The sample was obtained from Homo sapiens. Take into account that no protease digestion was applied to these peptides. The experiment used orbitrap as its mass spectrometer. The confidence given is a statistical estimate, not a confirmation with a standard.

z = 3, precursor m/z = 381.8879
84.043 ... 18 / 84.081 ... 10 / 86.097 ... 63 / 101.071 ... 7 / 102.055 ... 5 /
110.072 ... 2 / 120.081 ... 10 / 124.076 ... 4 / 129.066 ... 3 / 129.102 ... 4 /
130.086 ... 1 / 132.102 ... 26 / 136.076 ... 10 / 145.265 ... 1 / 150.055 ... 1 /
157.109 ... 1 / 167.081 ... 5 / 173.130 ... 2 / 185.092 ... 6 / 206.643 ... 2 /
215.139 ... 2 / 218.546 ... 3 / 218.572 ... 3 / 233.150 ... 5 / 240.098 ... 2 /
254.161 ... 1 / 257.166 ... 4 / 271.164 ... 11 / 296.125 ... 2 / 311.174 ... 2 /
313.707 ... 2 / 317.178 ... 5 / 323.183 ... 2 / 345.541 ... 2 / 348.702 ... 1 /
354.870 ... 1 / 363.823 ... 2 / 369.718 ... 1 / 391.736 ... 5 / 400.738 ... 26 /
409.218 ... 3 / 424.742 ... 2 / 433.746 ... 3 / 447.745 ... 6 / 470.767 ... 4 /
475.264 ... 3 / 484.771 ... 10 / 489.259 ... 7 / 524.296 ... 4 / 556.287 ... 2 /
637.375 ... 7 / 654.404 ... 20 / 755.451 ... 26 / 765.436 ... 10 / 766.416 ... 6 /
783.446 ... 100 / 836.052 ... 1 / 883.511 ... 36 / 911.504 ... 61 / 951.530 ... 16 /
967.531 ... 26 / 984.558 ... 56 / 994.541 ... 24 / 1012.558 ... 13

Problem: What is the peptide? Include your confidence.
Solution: RVRELEQTL
Assignment confidence: almost certain

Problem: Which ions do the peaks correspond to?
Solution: 132.102 = y1+, 233.150 = y2+, 206.643 = b3++, 271.164 = b4++, 654.404 = b5+, 783.446 = b6+, 911.504 = b7+, 1012.558 = b8+, 215.139 = y2-H2O+, 120.081 = b2-NH3++, 524.296 = b4-NH3+, 637.375 = b5-NH3+, 765.436 = b6-H2O+, 766.416 = b6-NH3+, 447.745 = b7-NH3++, 994.541 = b8-H2O+, 755.451 = a6+, 883.511 = a7+, 984.558 = a8+, 84.043 = imm. E-H2O, 86.097 = imm. L/I, 101.071 = imm. Q, 102.055 = imm. E

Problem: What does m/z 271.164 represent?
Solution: The peak at m/z 271.164 belongs to b4++, i.e. the first 4 residues (RVRE), charge 2+.

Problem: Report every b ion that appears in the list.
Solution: b3, b4, b5, b6, b7 and b8.